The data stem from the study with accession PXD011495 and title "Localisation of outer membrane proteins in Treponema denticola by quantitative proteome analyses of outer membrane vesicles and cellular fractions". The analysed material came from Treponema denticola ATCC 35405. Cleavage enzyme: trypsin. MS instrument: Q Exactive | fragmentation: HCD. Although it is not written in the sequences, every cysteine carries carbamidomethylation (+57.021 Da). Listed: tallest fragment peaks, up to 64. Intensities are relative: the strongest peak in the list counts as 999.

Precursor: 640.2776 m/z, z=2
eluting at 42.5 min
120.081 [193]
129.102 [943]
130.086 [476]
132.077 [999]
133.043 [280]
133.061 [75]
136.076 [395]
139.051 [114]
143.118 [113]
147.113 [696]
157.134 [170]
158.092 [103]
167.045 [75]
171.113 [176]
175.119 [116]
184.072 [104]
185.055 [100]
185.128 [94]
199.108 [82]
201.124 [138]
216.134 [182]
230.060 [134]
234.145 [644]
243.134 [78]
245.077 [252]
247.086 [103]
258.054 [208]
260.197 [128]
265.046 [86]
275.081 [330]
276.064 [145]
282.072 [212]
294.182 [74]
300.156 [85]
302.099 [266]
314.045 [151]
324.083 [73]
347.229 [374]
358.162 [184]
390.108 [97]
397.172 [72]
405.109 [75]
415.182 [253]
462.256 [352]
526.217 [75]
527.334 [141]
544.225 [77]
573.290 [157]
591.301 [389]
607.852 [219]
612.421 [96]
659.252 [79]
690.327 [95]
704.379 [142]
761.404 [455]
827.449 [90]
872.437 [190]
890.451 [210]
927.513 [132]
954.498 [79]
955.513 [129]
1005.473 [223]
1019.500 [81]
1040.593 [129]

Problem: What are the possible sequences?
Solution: NCDEGLEDLSK
Confidence: 0.99

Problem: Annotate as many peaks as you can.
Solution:
m/z 147.113: y_1
m/z 234.145: y_2
m/z 347.229: y_3
m/z 462.256: y_4
m/z 591.301: y_5
m/z 704.379: y_6
m/z 761.404: y_7
m/z 890.451: y_8
m/z 1005.473: y_9
m/z 275.081: b_2
m/z 390.108: b_3
m/z 129.102: y_1-H2O
m/z 130.086: y_1-NH3
m/z 216.134: y_2-H2O
m/z 573.290: y_5-H2O
m/z 872.437: y_8-H2O
m/z 258.054: b_2-NH3
m/z 247.086: a_2
m/z 300.156: internal EGL
m/z 302.099: internal DEG
m/z 358.162: internal LED
m/z 405.109: internal CDE
m/z 415.182: internal DEGL
m/z 133.043: immonium C(cam)

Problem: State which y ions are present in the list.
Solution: y1, y2, y3, y4, y5, y6, y7, y8 and y9.

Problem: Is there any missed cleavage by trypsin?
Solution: None.

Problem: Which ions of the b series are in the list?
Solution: b2 and b3.

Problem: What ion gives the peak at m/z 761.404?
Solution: The ion y_7 gives the peak at m/z 761.404; it corresponds to the last 7 residues (GLEDLSK), charge 1+.